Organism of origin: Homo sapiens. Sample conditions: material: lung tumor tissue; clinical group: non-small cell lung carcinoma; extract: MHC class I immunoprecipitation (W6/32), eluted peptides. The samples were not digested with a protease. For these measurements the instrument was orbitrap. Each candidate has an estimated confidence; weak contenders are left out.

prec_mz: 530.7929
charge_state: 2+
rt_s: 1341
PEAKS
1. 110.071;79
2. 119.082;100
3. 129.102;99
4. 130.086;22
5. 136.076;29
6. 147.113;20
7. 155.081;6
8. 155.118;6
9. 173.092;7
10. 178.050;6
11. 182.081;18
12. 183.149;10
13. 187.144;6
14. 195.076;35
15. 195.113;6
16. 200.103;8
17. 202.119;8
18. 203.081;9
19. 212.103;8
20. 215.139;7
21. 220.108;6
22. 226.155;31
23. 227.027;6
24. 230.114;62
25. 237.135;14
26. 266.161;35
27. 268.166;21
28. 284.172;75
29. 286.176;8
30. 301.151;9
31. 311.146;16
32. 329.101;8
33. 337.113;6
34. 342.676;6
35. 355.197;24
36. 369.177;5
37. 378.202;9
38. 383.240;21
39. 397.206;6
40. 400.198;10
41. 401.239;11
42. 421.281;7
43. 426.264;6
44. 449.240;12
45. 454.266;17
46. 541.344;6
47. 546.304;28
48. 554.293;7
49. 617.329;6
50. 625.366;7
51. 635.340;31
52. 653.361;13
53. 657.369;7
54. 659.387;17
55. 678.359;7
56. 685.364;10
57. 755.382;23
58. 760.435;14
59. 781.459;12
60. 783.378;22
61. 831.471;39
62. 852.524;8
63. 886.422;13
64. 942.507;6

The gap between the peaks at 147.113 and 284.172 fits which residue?
The two peaks differ by 137.059; this matches histidine (H), residue mass 137.059.

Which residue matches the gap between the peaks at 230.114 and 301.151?
Between the peaks lies a gap of 71.037, matching alanine (A), for which the residue mass is 71.037.

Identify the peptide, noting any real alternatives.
{"TQATIYVHK": "99%"}

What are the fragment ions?
110.071: imm. H
129.102: y(1)-H2O
130.086: y(1)-NH3
136.076: imm. Y
147.113: y(1)
202.119: a(2)
212.103: b(2)-H2O
230.114: b(2)
266.161: y(2)-H2O
268.166: internal ATI-H2O
284.172: y(2)
286.176: internal ATI
301.151: b(3)
378.202: internal TIY
383.240: y(3)
400.198: internal YVH
449.240: internal ATIY
546.304: y(4)
659.387: y(5)
760.435: y(6)
831.471: y(7)
942.507: y(8)-NH3